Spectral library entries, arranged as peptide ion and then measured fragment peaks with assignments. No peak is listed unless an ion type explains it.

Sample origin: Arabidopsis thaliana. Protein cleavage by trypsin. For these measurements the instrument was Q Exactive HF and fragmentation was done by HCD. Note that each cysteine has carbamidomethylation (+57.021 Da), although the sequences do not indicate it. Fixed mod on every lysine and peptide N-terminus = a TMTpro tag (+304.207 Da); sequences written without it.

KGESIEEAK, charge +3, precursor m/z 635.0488
305.214|78% "intact tag"
451.320|100% "y1+"
462.293|12% "b3++"
505.812|16% "b4++"
522.359|34% "y2+"
562.353|17% "b5++"
626.874|14% "b6++"
651.399|17% "y3+"
691.394|17% "b7++"
780.442|18% "y4+"
980.557|9% "y6+"
Confidence: 0.99

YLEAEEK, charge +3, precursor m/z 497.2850
102.056|46% "imm(E)"
136.076|22% "imm(Y)"
281.680|5% "y2-H2O++"
305.215|27% "intact tag"
440.284|9% "a1+"
451.321|100% "y1+"
468.279|43% "b1+"
491.279|6% "prec-H2O+++"
562.354|7% "y2-H2O+"
580.364|23% "y2+"
581.363|31% "b2+"
682.411|5% "a3+"
691.396|4% "y3-H2O+"
709.404|6% "y3+"
710.405|38% "b3+"
781.442|11% "b4+"
Confidence: 0.98

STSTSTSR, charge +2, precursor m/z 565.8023
112.087|24% "imm(R-NH3)"
158.092|31% "y1-NH3+"
175.119|100% "y1+"
245.125|26% "y2-NH3+"
262.151|11% "y2+"
305.214|27% "intact tag"
346.171|10% "y3-NH3+"
363.197|8% "y3+"
392.246|15% "b1+"
433.202|9% "y4-NH3+"
450.231|12% "y4+"
493.292|10% "b2+"
556.797|28% "prec-H2O++"
562.314|8% "b3-H2O+"
580.325|17% "b3+"
638.311|13% "y6+"
681.373|14% "b4+"
739.360|14% "y7+"
750.395|15% "b5-H2O+"
768.406|26% "b5+"
851.448|10% "b6-H2O+"
869.454|12% "b6+"
Confidence: 0.99

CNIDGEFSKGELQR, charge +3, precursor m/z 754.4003
112.087|15% "imm(R-NH3)"
120.081|24% "imm(F)"
158.093|11% "y1-NH3+"
175.119|100% "y1+"
286.152|11% "y2-NH3+"
303.177|10% "y2+"
305.214|49% "intact tag"
416.262|42% "y3+"
437.250|12% "a1+"
465.245|33% "b1+"
579.288|42% "b2+"
602.326|30% "y5+"
634.869|16% "y8++"
664.379|14% "a3+"
692.373|21% "b3+"
727.900|91% "y10++"
1941.015|17% "b12-H2O+"
Confidence: 0.99

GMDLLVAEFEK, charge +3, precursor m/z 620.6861
102.055|14% "imm(E)"
104.053|3% "imm(M)"
120.081|47% "imm(F)"
143.118|6% "internal-VA-CO"
171.113|10% "internal-VA"
173.092|6% "internal-AE-CO"
201.087|13% "internal-AE"
249.124|11% "internal-EF-CO"
277.118|5% "internal-EF"
305.214|19% "intact tag"
362.236|5% "b1+"
451.320|92% "y1+"
562.351|10% "y2-H2O+"
580.362|39% "y2+"
608.303|70% "b3+"
693.392|5% "a4+"
721.387|100% "b4+"
727.430|22% "y3+"
806.477|8% "a5+"
834.471|77% "b5+"
856.472|8% "y4+"
927.510|9% "y5+"
933.538|9% "b6+"
Confidence: 0.99